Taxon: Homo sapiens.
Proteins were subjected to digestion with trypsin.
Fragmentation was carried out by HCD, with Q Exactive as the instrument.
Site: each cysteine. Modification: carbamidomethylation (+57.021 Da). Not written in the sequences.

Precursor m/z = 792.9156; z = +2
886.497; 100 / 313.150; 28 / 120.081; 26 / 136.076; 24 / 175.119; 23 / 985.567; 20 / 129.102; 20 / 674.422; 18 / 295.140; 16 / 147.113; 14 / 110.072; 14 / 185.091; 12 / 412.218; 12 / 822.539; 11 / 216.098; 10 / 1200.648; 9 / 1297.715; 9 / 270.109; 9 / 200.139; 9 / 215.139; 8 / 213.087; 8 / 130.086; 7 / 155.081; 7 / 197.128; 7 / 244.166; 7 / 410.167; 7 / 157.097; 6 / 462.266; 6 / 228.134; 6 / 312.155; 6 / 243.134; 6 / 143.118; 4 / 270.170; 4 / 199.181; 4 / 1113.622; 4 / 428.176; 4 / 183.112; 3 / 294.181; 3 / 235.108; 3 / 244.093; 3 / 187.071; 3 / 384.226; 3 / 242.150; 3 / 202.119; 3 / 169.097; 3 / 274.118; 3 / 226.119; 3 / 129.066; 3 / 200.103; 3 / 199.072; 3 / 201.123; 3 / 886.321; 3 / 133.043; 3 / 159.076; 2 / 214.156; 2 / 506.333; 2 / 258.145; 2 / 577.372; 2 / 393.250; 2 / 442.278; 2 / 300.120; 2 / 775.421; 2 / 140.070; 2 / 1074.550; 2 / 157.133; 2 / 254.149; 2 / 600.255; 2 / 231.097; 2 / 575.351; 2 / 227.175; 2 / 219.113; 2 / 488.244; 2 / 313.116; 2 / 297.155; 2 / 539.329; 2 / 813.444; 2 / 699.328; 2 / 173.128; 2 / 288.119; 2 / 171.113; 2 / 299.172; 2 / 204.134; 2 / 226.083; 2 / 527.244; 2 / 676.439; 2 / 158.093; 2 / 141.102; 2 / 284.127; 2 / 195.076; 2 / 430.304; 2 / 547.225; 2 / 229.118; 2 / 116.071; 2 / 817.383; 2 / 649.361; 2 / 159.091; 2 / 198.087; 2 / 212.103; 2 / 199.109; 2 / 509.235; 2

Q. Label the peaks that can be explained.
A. y1 (175.119) | y4 (462.266) | y5 (575.351) | y6 (674.422) | y8 (886.497) | y9 (985.567) | y10 (1113.622) | y11 (1200.648) | y12 (1297.715) | y12^2+ (649.361) | b3 (288.119) | b6 (600.255) | b7 (699.328) | y1-NH3 (158.093) | b2-H2O (155.081) | b3-H2O (270.109) | int(PSQ-H2O) (295.140) | int(DPS) (300.120) | int(VPD) (312.155) | int(PSQ) (313.150) | int(PSQV) (412.218) | int(DPSQ) (428.176)

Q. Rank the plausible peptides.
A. ATDPSQVPDVISSIR
Match confidence: confident

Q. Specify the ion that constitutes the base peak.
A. m/z 886.497 represents y8, namely the last 8 residues (PDVISSIR), charge 1+.

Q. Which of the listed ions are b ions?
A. b3, b6 and b7.

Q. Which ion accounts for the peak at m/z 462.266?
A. That peak, m/z 462.266, is y4: the last 4 residues (SSIR), charge 1+.